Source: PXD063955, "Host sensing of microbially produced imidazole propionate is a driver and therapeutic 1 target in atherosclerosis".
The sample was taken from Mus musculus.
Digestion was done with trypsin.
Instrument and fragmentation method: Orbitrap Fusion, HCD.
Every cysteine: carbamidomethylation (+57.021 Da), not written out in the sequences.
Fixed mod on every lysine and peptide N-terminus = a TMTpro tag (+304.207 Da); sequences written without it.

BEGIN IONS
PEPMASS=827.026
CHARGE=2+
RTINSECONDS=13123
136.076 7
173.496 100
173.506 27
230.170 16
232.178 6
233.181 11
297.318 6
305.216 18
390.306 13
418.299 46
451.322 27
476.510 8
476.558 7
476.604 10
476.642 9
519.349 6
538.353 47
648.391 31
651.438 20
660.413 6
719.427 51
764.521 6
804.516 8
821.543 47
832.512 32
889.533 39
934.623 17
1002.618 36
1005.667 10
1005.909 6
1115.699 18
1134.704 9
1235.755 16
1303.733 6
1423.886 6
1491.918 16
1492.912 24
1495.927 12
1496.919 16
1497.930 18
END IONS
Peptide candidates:
1. ITEAIGIISK - 99%
PTMs: only the fixed ones; Elemental formula: C63[13C]14H135N13[15N]4O21; Intensity explained: 61%; Backbone bonds with an ion: 9 of 9; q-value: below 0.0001; From protein: Condensin complex subunit 1 (Ncapd2, Q8K2Z4); Taxon: Mus musculus; Residues whose order the peaks leave open: none
Explained peaks: y1 at 451.32, y2 at 538.35, y3 at 651.44, y4 at 764.52, y5 at 821.54, y6 at 934.62, y7 at 1005.67, y8 at 1134.70, y9 at 1235.76, b1 at 418.30, b2 at 519.35, b3 at 648.39, b4 at 719.43, b5 at 832.51, b6 at 889.53, b7 at 1002.62, b8 at 1115.70, y5-NH3 at 804.52, a1 at 390.31, cleaved tag at 305.22